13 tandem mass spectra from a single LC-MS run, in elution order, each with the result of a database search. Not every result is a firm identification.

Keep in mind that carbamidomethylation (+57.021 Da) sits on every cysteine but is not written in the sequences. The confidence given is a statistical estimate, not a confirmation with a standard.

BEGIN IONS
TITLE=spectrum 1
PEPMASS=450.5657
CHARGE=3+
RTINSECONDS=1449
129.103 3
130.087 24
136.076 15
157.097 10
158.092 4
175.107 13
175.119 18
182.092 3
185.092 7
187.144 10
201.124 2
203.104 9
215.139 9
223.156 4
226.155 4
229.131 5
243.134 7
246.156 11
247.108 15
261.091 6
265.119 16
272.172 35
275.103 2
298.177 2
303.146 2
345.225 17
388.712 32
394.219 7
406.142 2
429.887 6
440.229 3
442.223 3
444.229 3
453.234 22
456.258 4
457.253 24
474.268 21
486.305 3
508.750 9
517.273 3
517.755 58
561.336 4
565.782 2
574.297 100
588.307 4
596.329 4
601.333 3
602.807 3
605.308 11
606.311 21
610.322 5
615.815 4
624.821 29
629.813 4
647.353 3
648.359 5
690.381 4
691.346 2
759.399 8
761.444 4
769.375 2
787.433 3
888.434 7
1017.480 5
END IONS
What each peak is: y(1) 175.119, y(4) 457.253, y(4)^2 229.131, y(6)^2 388.712, y(7)^2 453.234, y(8)^2 517.755, y(9)^2 574.297, y(10)^2 624.821, b(2) 203.104, y(1)-17 158.092, y(4)-17 440.229, y(5)-17 596.329, y(7)-17 888.434, y(7)-18^2 444.229, y(8)-17 1017.480, y(8)-18^2 508.750, y(9)-17^2 565.782, y(10)-18^2 615.815, b(2)-18 185.092, b(3)-18 298.177, a(2) 175.107, internal TL-28 187.144, internal TL 215.139, internal LE 243.134, imm. Y 136.076
Possible sequences:
1. TTLEEYRPQGR, 0.99

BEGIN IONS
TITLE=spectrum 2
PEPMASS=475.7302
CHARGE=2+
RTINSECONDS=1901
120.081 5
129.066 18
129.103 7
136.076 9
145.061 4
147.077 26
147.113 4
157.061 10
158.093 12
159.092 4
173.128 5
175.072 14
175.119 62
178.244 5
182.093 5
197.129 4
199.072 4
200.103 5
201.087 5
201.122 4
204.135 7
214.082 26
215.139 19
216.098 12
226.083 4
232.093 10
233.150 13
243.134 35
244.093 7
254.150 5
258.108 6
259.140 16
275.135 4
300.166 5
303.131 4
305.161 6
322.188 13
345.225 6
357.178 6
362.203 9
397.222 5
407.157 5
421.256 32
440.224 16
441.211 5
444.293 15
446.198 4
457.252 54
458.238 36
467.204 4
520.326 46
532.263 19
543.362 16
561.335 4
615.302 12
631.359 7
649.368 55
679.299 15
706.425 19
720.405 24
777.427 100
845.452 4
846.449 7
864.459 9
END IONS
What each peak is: y(1) 175.119, y(4) 532.263, y(5) 679.299, y(1)-17 158.093, y(5)-64 615.302, b(3)-18 254.150, imm. W 159.092
Possible sequences:
1. ASIM[Oxidation]GWNR, 0.90
Probably co-isolated: SSGAEVVFR [z=2] - b(2) 175.072, b(3) 232.093, b(4) 303.131, y(2) 322.188, y(3) 421.256, y(4) 520.326, y(5) 649.368, y(6) 720.405, y(7) 777.427, y(8) 864.459

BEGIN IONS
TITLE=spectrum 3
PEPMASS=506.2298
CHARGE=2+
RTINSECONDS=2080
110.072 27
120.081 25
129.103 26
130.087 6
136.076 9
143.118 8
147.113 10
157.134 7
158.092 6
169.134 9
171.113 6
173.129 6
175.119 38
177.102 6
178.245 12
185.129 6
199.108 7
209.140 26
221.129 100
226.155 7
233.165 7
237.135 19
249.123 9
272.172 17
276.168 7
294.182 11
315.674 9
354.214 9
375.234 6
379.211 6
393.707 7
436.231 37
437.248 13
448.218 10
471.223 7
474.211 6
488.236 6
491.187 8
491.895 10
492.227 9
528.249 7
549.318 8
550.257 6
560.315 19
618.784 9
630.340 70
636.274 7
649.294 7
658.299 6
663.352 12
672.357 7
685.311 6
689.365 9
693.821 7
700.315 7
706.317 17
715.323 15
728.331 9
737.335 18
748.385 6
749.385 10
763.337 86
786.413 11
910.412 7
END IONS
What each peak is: y(1) 147.113, y(3) 448.218, y(5) 649.294, y(6) 706.317, y(7) 763.337, y(8) 910.412, b(2) 249.123, y(1)-18 129.103, y(1)-17 130.087, a(2) 221.129, imm. F 120.081
Possible sequences:
1. TFGGSNWDK, 0.99

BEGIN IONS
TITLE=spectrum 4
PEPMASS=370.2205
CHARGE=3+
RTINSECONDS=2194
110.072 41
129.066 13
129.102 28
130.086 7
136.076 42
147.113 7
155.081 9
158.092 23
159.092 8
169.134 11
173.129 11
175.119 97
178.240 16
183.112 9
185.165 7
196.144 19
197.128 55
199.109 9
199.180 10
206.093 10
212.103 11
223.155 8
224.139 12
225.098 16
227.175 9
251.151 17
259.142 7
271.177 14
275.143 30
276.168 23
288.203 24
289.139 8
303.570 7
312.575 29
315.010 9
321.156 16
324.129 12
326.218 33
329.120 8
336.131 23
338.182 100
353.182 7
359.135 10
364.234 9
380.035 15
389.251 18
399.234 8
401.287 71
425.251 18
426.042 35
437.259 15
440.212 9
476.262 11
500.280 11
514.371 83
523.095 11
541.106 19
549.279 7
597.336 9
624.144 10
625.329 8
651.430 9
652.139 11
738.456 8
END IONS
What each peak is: y(1) 175.119, y(2) 288.203, y(3) 401.287, y(4) 514.371, y(5) 651.430, y(5)^2 326.218, y(6) 738.456, y(1)-17 158.092, y(2)-17 271.177, y(7)-18^2 425.251, b(2)-18 224.139, b(3)-18 353.182, b(4)-18 440.212, b(5)-18^2 289.139, internal SHL 338.182, internal HLL 364.234, imm. H 110.072
Possible sequences:
1. QLESHLLLR, 0.99

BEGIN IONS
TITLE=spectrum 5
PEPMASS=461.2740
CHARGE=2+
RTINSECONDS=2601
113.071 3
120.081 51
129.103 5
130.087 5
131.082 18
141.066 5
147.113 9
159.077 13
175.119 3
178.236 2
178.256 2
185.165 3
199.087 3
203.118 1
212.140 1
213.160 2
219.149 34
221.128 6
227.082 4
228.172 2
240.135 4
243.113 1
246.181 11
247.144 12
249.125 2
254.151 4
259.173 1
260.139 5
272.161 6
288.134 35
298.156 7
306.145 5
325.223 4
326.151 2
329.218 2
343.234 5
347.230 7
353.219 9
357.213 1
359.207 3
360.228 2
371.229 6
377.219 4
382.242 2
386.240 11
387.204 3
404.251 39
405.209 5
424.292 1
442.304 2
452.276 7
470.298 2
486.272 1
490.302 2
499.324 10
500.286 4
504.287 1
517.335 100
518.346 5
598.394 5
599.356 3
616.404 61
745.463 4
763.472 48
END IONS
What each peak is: y(1) 147.113, y(2) 246.181, y(3) 347.230, y(4) 404.251, y(5) 517.335, y(5)^2 259.173, y(6) 616.404, y(7) 763.472, y(7)^2 382.242, b(2) 159.077, b(3) 306.145, y(1)-18 129.103, y(1)-17 130.087, y(2)-18 228.172, y(3)-18 329.218, y(4)-18 386.240, y(5)-18 499.324, y(6)-18 598.394, y(7)-18 745.463, b(2)-18 141.066, b(3)-18 288.134, b(4)-18 387.204, b(5)-18 500.286, a(2) 131.082, internal VI-28 185.165, internal VI 213.160, internal FV-28 219.149, internal TF-28 221.128, internal FV 247.144, internal TF 249.125, internal IGT-18 254.151, internal IGT 272.161, internal FVI 360.228, internal VIGT 371.229, imm. F 120.081
Possible sequences:
1. GTFVIGTVK, 0.99

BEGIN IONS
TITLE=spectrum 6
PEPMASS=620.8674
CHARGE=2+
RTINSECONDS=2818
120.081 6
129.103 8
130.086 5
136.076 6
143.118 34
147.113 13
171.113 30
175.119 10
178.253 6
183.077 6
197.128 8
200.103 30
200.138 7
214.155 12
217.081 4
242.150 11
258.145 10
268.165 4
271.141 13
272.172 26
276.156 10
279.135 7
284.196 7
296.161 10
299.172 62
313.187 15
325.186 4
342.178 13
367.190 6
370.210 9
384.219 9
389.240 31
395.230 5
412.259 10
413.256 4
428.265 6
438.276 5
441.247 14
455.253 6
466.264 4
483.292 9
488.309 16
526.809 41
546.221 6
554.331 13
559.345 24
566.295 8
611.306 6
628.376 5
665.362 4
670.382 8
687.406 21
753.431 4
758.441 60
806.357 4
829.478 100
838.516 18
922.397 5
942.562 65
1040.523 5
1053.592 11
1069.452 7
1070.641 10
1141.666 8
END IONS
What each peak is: y(1) 147.113, y(2) 276.156, y(3) 389.240, y(4) 488.309, y(5) 559.345, y(6) 687.406, y(7) 758.441, y(8) 829.478, y(9) 942.562, y(11) 1141.666, b(2) 171.113, b(3) 299.172, b(4) 412.259, b(5) 483.292, b(6) 554.331, b(8) 753.431, y(1)-18 129.103, y(1)-17 130.086, y(2)-18 258.145, y(6)-17 670.382, y(10)-17 1053.592, y(10)-18^2 526.809, b(4)-17 395.230, b(5)-17 466.264, b(7)-17 665.362, a(2) 143.118, internal AQ 200.103, internal QL-28 214.155, internal QL 242.150, internal AAQ 271.141, internal AVL 284.196, internal AQL 313.187, internal AAQA 342.178, internal AQAV 370.210
Possible sequences:
1. VAQLAAQAVLEK, 0.99

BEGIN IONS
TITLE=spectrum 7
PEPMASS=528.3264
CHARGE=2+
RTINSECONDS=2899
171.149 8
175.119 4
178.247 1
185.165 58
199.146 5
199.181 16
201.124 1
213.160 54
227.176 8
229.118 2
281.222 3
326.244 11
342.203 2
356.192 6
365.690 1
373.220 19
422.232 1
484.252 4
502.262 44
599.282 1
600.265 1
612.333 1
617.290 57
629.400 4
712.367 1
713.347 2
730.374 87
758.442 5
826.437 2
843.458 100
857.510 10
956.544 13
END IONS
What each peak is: y(6) 629.400, y(7) 758.442, y(8) 857.510, b(2) 199.146, a(2) 171.149
Possible sequences:
1. VVVEGVNIVK, 0.90
Probably co-isolated: VLILDEPTR [z=2] - y(1) 175.119, b(2) 213.160, b(3) 326.244, y(3) 373.220, y(4) 502.262, y(5) 617.290, y(6) 730.374, y(7) 843.458, y(8) 956.544

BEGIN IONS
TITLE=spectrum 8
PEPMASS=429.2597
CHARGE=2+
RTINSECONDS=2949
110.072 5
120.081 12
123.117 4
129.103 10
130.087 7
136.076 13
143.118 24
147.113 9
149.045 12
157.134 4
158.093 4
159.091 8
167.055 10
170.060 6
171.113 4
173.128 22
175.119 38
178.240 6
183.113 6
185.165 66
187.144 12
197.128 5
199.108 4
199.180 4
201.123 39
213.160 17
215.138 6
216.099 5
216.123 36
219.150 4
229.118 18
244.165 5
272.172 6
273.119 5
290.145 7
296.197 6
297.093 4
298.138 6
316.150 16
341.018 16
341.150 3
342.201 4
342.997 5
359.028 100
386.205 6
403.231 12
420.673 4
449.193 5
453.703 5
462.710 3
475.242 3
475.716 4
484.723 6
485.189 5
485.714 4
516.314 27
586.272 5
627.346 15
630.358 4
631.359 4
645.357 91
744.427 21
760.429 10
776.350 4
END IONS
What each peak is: y(1) 175.119, y(2) 290.145, y(3) 403.231, y(4) 516.314, y(5) 645.357, y(6) 744.427, b(2) 213.160, b(3) 342.201, y(1)-17 158.093, y(2)-17 273.119, y(3)-17 386.205, y(5)-18 627.346, a(2) 185.165
Possible sequences:
1. LVELLDR, 0.99

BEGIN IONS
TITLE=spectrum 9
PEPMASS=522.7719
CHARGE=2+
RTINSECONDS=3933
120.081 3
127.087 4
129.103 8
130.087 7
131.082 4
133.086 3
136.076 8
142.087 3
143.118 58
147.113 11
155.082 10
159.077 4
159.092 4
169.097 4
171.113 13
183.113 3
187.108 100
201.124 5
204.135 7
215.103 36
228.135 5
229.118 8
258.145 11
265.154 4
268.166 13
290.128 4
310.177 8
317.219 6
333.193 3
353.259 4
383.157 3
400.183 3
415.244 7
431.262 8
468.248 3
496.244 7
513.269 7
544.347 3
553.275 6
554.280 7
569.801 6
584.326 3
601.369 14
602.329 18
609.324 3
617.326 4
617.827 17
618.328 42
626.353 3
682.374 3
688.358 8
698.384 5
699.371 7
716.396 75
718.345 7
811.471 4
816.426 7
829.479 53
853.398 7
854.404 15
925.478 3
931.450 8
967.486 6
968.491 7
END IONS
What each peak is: y(1) 147.113, y(2) 333.193, y(5) 602.329, y(7) 816.426, y(8) 931.450, b(2) 229.118, y(1)-18 129.103, y(1)-17 130.087, y(5)-18 584.326, b(3)-18 310.177, a(2) 201.124, imm. W 159.092
Possible sequences:
1. LDVDPATWK, 0.90
Probably co-isolated: DVLDGLNLGK [z=2] - y(2) 204.135, b(2) 215.103, y(3) 317.219, y(4) 431.262, y(5) 544.347, y(6) 601.369, y(7) 716.396, y(8) 829.479

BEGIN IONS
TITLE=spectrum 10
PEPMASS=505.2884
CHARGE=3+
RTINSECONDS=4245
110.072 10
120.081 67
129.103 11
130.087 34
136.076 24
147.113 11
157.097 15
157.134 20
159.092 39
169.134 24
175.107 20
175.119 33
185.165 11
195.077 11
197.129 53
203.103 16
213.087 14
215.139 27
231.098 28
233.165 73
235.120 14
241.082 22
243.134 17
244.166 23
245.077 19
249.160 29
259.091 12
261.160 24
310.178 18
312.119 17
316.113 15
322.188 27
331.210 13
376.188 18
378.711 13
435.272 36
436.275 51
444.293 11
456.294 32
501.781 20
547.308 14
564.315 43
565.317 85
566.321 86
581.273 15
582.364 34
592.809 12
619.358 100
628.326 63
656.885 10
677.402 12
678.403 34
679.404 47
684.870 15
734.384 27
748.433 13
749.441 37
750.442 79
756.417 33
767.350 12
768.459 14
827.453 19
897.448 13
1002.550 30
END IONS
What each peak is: y(1) 147.113, y(2) 244.166, y(5) 582.364, y(8) 1002.550, y(8)^2 501.781, b(2) 203.103, y(1)-18 129.103, y(1)-17 130.087, a(2) 175.107, imm. H 110.072, imm. W 159.092
Possible sequences:
1. TTPVIPHWPQLPK, 0.90
Probably co-isolated: EEALELFR [z=2] - y(1) 175.119, b(2) 259.091, y(2) 322.188, y(3) 435.272, y(4) 564.315, y(5) 677.402, y(6) 748.433

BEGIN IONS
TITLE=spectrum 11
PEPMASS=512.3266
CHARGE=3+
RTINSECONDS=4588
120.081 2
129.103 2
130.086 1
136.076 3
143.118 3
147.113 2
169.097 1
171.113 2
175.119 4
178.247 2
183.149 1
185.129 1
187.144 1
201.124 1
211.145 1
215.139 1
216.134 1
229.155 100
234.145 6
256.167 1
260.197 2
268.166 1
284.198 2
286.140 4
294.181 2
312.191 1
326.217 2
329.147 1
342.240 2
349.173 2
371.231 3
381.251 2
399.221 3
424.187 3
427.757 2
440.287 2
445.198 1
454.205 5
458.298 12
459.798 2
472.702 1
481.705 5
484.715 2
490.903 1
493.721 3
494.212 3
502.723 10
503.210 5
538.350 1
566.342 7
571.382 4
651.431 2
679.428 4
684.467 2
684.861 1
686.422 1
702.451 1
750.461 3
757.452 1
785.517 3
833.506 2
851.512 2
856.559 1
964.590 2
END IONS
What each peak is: y(1) 147.113, y(2) 260.197, y(4) 458.298, y(5) 571.382, y(6) 684.467, y(7) 785.517, y(8) 856.559, b(5) 566.342, b(6) 679.428, b(7) 750.461, b(8) 851.512, b(9) 964.590, y(1)-18 129.103, y(1)-17 130.086, y(4)-18 440.287, b(8)-18 833.506, b(13)-17^2 686.422, a(5) 538.350, a(6) 651.431
Possible sequences:
1. IQRPAIATLIPTLK, 0.99

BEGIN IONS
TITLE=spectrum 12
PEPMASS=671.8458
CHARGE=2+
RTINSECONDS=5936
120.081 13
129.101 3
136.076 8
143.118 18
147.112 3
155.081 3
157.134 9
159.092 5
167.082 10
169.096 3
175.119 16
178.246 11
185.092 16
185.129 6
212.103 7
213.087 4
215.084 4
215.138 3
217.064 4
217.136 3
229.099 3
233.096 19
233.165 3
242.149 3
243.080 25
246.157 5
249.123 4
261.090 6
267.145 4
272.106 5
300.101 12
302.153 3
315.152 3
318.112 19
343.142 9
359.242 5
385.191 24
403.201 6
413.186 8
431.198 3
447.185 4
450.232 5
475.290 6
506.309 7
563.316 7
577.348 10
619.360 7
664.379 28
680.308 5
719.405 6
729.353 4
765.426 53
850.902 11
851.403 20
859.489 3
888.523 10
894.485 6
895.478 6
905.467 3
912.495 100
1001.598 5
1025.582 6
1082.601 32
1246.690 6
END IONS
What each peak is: y(1) 175.119, y(2) 246.157, y(3) 359.242, y(4) 506.309, y(5) 577.348, y(6) 664.379, y(7) 765.426, y(8) 912.495, y(9) 1025.582, y(10) 1082.601, b(2) 261.090, b(3) 318.112, b(4) 431.198, y(8)-18 894.485, y(8)-17 895.478, b(2)-18 243.080, b(3)-18 300.101, b(4)-18 413.186, a(2) 233.096, a(4) 403.201, internal LA-28 157.134, internal LA 185.129, internal FT 249.123, internal MGI 302.153, imm. F 120.081
Possible sequences:
1. EMGIFTSAFLAR, 0.99

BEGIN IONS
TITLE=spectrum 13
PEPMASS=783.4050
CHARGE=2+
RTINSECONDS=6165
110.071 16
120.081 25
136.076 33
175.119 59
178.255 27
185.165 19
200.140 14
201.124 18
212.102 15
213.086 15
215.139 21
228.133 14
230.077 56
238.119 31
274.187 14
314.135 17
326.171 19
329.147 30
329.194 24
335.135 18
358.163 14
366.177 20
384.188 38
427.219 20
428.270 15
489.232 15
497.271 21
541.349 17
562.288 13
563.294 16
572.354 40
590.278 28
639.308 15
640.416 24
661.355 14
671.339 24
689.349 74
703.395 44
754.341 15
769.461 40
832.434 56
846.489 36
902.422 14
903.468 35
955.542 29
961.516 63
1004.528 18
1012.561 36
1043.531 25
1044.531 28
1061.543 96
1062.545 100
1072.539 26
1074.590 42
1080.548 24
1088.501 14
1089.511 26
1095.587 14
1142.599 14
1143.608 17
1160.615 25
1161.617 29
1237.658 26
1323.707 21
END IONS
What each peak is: y(1) 175.119, y(7) 832.434, y(9) 1080.548, y(9)-18 1062.545, y(10)-18 1161.617, y(12)-18^2 689.349, imm. F 120.081
Possible sequences:
1. IGDTVFTVVDSAWR, 0.60

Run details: Source organism: Moorella thermoacetica ATCC 39073. Peptides were generated by digestion with trypsin. MS instrument: Orbitrap Fusion Lumos | fragmentation: HCD.